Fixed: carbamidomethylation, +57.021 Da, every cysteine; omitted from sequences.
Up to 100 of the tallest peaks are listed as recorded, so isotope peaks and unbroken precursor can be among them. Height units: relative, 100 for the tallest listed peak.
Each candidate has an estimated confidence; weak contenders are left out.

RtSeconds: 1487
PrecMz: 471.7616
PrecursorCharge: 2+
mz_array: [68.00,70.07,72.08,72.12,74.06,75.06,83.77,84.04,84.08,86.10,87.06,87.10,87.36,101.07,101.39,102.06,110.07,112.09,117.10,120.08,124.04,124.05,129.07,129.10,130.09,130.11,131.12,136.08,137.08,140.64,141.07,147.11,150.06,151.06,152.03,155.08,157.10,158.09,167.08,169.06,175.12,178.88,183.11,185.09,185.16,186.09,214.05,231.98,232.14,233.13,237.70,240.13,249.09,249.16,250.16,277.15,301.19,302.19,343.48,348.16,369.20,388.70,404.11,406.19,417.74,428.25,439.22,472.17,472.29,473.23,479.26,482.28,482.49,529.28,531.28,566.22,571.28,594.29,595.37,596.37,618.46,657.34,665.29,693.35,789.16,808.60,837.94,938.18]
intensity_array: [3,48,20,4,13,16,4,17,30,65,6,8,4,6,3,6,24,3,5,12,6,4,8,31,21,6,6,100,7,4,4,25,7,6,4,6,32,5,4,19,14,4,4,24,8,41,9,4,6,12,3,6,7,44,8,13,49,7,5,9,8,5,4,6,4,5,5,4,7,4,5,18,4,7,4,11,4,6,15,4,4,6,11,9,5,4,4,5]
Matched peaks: 70.07 = imm P, 86.10 = imm L/I, 87.10 = imm L/I iso1, 110.07 = imm H, 112.09 = imm R-NH3, 136.08 = imm Y, 137.08 = imm Y iso1, 157.10 = a2, 158.09 = y1-NH3, 167.08 = b2-H2O, 175.12 = y1, 185.09 = b2, 232.14 = y2, 348.16 = b3, 369.20 = y3, 428.25 = y7++, 482.28 = y4, 595.37 = y5, 596.37 = y5 iso1
Peptide: SPYLIHGR
Est. probability: 99%
Molecular formula: C43H67N13O11
Error: +0.4 ppm
Source protein: MICOS complex subunit MIC10 (MICOS10, A0A671TH91)
Organism: Sparus aurata
Order not shown by the fragments: none

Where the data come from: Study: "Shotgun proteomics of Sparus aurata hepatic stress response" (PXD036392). The material is from Sparus aurata. Recorded for this sample: material: liver; trial: net handling; time: 45 days. Digestion was done with trypsin. Spectra were acquired on Q Exactive.